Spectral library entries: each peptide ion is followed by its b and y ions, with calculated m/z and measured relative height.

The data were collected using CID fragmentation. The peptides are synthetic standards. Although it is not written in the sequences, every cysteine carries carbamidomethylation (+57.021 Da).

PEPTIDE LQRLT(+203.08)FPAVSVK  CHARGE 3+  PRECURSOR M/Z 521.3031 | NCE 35
242.150|12 (b2)
246.181|2 (y2)
256.171|2 (b4²⁺)
300.689|67 (y6²⁺)
333.213|3 (y3)
374.224|11 (y7²⁺)
398.251|8 (b3)
408.235|14 (b5²⁺)
432.282|8 (y4)
481.769|26 (b6²⁺)
503.319|41 (y5)
565.814|4 (b8²⁺)
582.829|3 (y9²⁺)
600.372|100 (y6)
615.348|2 (b9²⁺)
658.864|12 (b10²⁺)
660.880|88 (y10²⁺)
724.909|40 (y11²⁺)
747.440|21 (y7)
815.462|4 (b5)
962.531|5 (b6)
1051.567|1 (y8)

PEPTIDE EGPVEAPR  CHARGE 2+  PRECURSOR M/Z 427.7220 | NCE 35
175.119|5 (y1)
187.071|3 (b2)
272.172|33 (y2)
284.124|2 (b3)
334.690|40 (y6²⁺)
343.209|100 (y3)
363.201|4 (y7²⁺)
383.193|7 (b4)
472.251|56 (y4)
512.235|5 (b5)
571.320|3 (y5)
583.272|11 (b6)
668.373|3 (y6)
680.325|1 (b7)

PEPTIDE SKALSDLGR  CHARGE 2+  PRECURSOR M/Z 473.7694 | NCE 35
216.134|28 (b2)
232.140|2 (y2)
244.147|1 (b5²⁺)
287.171|9 (b3)
345.224|20 (y3)
400.255|12 (b4)
430.253|4 (y8²⁺)
460.251|7 (y4)
487.287|2 (b5)
547.283|33 (y5)
602.314|13 (b6)
660.367|39 (y6)
715.398|2 (b7)
731.405|100 (y7)

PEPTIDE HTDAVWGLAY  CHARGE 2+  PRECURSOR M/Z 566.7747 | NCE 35
182.081|8 (y1)
253.118|18 (y2)
384.177|2 (b7²⁺)
423.224|6 (y4)
440.719|26 (b8²⁺)
476.238|100 (b9²⁺)
524.246|15 (b5)
609.303|12 (y5)
710.326|8 (b6)
767.347|4 (b7)
880.431|36 (b8)
951.468|22 (b9)

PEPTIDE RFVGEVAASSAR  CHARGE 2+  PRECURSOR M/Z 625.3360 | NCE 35
246.156|9 (y2)
304.177|7 (b2)
333.188|4 (y3)
380.211|14 (b7²⁺)
395.706|2 (y8²⁺)
403.245|9 (b3)
415.730|17 (b8²⁺)
420.220|5 (y4)
424.217|1 (y9²⁺)
459.246|5 (b9²⁺)
460.267|2 (b4)
491.257|11 (y5)
502.762|17 (b10²⁺)
538.280|7 (b11²⁺)
547.285|8 (y11²⁺)
562.294|24 (y6)
589.309|82 (b5)
661.363|93 (y7)
688.378|44 (b6)
759.415|48 (b7)
790.405|8 (y8)
830.452|49 (b8)
847.427|40 (y9)
917.484|29 (b9)
946.495|46 (y10)
1004.516|44 (b10)
1075.553|53 (b11)
1093.564|100 (y11)

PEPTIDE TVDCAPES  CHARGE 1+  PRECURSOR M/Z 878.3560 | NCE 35
316.150|3 (b3)
332.145|41 (y3)
403.182|11 (y4)
547.218|100 (b5)
563.213|10 (y5)
644.271|5 (b6)
678.240|19 (y6)
773.313|37 (b7)

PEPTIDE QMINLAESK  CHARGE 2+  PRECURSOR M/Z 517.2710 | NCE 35
217.616|2 (y4²⁺)
234.145|35 (y2)
260.106|13 (b2)
331.179|3 (y6²⁺)
363.187|44 (y3)
373.190|9 (b3)
387.721|37 (y7²⁺)
434.225|100 (y4)
453.242|3 (y8²⁺)
487.233|5 (b4)
547.309|41 (y5)
600.317|3 (b5)
661.352|72 (y6)
671.354|3 (b6)
774.436|42 (y7)
800.397|8 (b7)
887.429|3 (b8)
905.476|4 (y8)

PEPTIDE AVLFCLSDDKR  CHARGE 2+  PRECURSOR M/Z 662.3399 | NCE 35
284.197|13 (b3)
303.214|62 (y2)
418.241|10 (y3)
431.265|5 (b4)
447.211|12 (y7²⁺)
520.745|49 (y8²⁺)
533.268|9 (y4)
577.287|100 (y9²⁺)
591.296|11 (b5)
620.300|44 (y5)
626.821|10 (y10²⁺)
704.380|9 (b6)
733.384|37 (y6)
791.412|3 (b7)
893.415|62 (y7)
906.439|5 (b8)
1021.466|29 (b9)
1040.483|39 (y8)
1149.561|2 (b10)
1153.567|14 (y9)